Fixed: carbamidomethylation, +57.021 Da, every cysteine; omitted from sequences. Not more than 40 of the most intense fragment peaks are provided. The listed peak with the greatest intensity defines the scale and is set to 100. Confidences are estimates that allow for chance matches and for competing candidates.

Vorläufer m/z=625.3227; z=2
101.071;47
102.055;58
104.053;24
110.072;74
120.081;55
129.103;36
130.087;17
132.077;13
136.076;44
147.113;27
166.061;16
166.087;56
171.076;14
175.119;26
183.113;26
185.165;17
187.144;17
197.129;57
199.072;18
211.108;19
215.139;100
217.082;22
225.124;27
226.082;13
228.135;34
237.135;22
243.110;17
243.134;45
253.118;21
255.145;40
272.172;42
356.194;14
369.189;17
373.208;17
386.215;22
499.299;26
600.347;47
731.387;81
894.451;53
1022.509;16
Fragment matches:
  731.39 y6+
  894.45 y7+
  600.35 y5+
  101.07 Q immonium
  136.08 Y immonium
  272.17 y2+
  255.15 y2-NH3+
  228.14 b2+
  175.12 y1+
  499.30 y4+
  104.05 M immonium
  386.22 y3+
  211.11 b2-NH3+
  369.19 y3-NH3+
  1022.51 y8+
  356.19 b3+
Sequences that fit:
1. LNQYMTLNPR [0.99]
Molecular formula: C54H88N16O16S; Intensity explained: 41%; Neutral mass: 1248.631 Da; Order not shown by the fragments: L1-N2

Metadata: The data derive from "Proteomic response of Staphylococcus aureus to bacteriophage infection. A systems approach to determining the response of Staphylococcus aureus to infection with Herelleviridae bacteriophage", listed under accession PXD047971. Sample species: Staphylococcus aureus. Digestion: trypsin. Mass spectrometer used: Q Exactive HF.